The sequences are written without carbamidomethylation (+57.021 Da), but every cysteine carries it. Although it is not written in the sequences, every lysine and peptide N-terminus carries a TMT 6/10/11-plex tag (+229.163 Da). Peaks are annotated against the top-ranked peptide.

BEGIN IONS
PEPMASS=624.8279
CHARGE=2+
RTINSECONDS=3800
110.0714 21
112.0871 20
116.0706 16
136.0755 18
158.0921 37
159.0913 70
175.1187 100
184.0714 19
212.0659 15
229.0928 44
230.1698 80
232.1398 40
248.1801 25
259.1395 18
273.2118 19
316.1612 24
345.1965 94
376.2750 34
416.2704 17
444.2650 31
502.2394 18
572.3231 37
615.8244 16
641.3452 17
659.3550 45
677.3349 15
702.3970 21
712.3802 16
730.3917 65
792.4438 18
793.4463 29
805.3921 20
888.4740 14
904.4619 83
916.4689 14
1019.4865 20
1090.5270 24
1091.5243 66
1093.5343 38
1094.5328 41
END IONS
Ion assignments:
mz,ion
175.1187,y1
677.3349,y6
805.3921,y7
904.4619,y8
345.1965,b1
444.2650,b2
572.3231,b3
659.3550,b4
730.3917,b5
916.4689,b6
158.0921,y1-17
259.1395,y2-17
316.1612,y3-17
502.2394,y4-17
641.3452,b4-18
712.3802,b5-18
416.2704,a2
702.3970,a5
888.4740,a6
615.8244,precursor-18^2
112.0871,immonium R-17
159.0913,immonium W
230.1698,tag ion
Putative IDs:
#1 DVQSAWGTR: 99%
Matched intensity: 64%
Bond coverage: 7 of 8
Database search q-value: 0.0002
Species: Mus musculus
Order not fixed by the main ion series: G7-T8

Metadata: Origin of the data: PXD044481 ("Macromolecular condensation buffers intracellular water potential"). This one is from Mus musculus. Sample conditions: material: primary lung fibroblasts; tmt channels: control, hypoosmotic, hyperosmotic, low temperature, high temperature (duplicates) mixed in one run. Digestion of the proteins employed trypsin. How were the spectra acquired? On Q Exactive, using HCD.